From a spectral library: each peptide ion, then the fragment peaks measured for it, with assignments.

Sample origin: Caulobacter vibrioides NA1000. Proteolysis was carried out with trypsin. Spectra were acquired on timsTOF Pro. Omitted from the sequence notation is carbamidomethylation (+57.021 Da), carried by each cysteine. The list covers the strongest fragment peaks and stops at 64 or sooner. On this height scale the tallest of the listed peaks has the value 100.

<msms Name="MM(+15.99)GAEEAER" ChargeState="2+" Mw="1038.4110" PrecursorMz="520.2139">
<mz_values>198.061 206.042 212.103 216.079 248.102 270.089 279.082 285.049 297.191 311.174 317.192 318.180 319.093 328.135 371.173 372.110 376.208 382.117 386.120 394.090 396.634 402.611 402.960 407.145 414.641 420.131 441.238 442.199 444.036 451.686 454.694 455.194 456.696 460.290 472.188 479.207 480.696 488.222 497.057 504.168 504.239 512.104 522.107 535.266 560.339 564.131 615.270 618.104 633.283 650.382 653.157 670.196 687.305 704.318 733.211 740.441 742.197 761.342 809.258 844.380 903.379 908.376 975.415 1040.427</mz_values>
<intensity_values>3.6 4.0 4.2 3.9 7.1 3.9 6.8 3.8 4.9 4.3 4.9 3.9 3.7 4.5 4.3 3.8 6.1 3.9 4.9 4.9 5.5 4.3 4.0 3.7 28.8 3.8 5.0 4.7 5.6 9.3 3.7 9.3 4.5 4.2 5.9 4.5 4.7 13.5 3.7 5.0 9.1 3.7 9.1 4.9 4.3 4.3 5.2 3.9 10.7 3.8 5.9 8.0 7.4 16.2 4.1 5.0 5.1 100.0 14.9 34.0 6.7 8.0 21.0 15.3</intensity_values>
<annotation>"" "" "" "" "" "" "b2" "" "" "" "" "" "" "" "" "" "" "" "" "" "" "" "" "b4" "" "" "" "" "" "" "y8(2+)" "" "" "" "b5-CH4SO" "" "" "" "" "" "y4" "" "" "" "" "" "y5-H2O" "" "y5" "" "" "" "" "y6" "" "" "" "y7" "" "y8-CH4SO" "" "y8" "" ""</annotation>
</msms>
Probability: 98%

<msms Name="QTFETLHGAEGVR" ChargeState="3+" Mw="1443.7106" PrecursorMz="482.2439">
<mz_values>213.121 249.125 277.117 314.139 314.149 314.184 331.210 343.168 352.192 352.201 359.153 378.168 406.209 434.235 443.225 446.894 448.237 449.216 452.183 460.251 463.228 467.182 470.204 488.213 520.249 523.271 525.766 531.289 534.778 543.249 553.273 571.243 571.253 572.281 588.283 588.309 589.263 608.309 609.340 628.305 656.331 674.345 684.335 702.341 708.345 725.369 726.359 737.393 838.445 838.458 839.477 905.466 921.451 939.506 939.509 988.487 1027.511 1051.537 1070.547 1180.590 1198.613 1216.613 1408.694 1426.709</mz_values>
<intensity_values>2.6 5.8 3.8 3.0 4.4 2.4 9.8 3.0 3.4 2.6 5.3 10.6 2.3 5.3 3.9 2.3 4.7 2.8 3.9 18.7 7.9 2.2 2.5 2.6 3.8 5.3 25.9 11.3 17.4 2.8 2.5 2.5 7.4 2.8 3.9 100.0 5.1 26.0 2.7 2.6 3.0 5.3 7.8 16.2 3.6 85.5 5.2 2.9 5.5 2.3 5.0 5.3 3.6 3.2 15.8 2.9 2.8 10.2 3.5 6.8 9.9 10.2 7.1 16.1</intensity_values>
<annotation>"" "int TF" "int FE" "" "" "y3-NH3" "y3" "" "" "int TLH" "" "int TFE" "" "" "y4-NH3" "" "" "b8-NH3(2+)" "" "y4" "" "" "" "b4-H2O" "" "" "y10-H2O(2+)" "y5" "y10(2+)" "" "" "" "" "" "" "y6" "b5-H2O" "y11(2+)" "" "" "" "" "" "b6-H2O" "y7-NH3" "y7" "" "" "" "y8" "" "" "" "y9" "" "" "" "" "" "" "" "" "" ""</annotation>
</msms>
Probability: 99%

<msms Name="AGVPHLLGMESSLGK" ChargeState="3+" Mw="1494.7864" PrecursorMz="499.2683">
<mz_values>259.659 300.210 317.217 320.169 323.709 330.192 330.716 333.073 340.107 342.441 369.938 371.200 392.229 404.253 405.220 415.973 431.196 431.242 440.330 445.151 447.266 454.299 457.230 461.296 462.247 476.272 476.296 482.746 491.288 513.689 525.275 533.824 546.288 575.339 577.308 582.800 586.265 586.299 586.813 590.355 591.301 596.265 600.227 603.327 617.321 620.324 626.334 646.364 649.345 677.408 684.885 691.349 712.887 713.491 718.394 745.440 747.438 808.382 811.429 841.387 921.471 935.443 1035.555 1268.672</mz_values>
<intensity_values>33.2 15.9 19.6 18.8 17.0 27.1 18.8 19.1 15.1 30.8 13.0 14.3 25.7 44.0 14.3 14.1 14.1 18.0 16.2 17.2 17.8 19.9 13.0 15.1 25.2 13.3 20.7 14.6 87.5 14.9 21.0 16.2 14.3 39.3 14.3 18.6 17.0 14.9 14.3 13.5 39.5 22.8 13.0 16.7 23.9 43.5 27.3 54.9 14.9 15.4 19.1 16.4 17.0 16.7 18.8 27.9 15.4 100.0 21.8 18.6 83.0 19.4 59.7 95.8</intensity_values>
<annotation>"" "" "y3" "" "" "" "" "" "" "" "" "" "" "y4" "" "" "int LGME" "" "" "" "" "" "" "" "b5" "" "" "" "y5" "" "" "" "" "b6" "y11-H2O(2+)" "" "" "y11(2+)" "" "" "" "" "" "" "" "y6" "y12-NH3(2+)" "" "" "" "" "" "y14(2+)" "" "" "b8" "" "y8" "" "" "y9" "" "" "y12"</annotation>
</msms>
Probability: 99%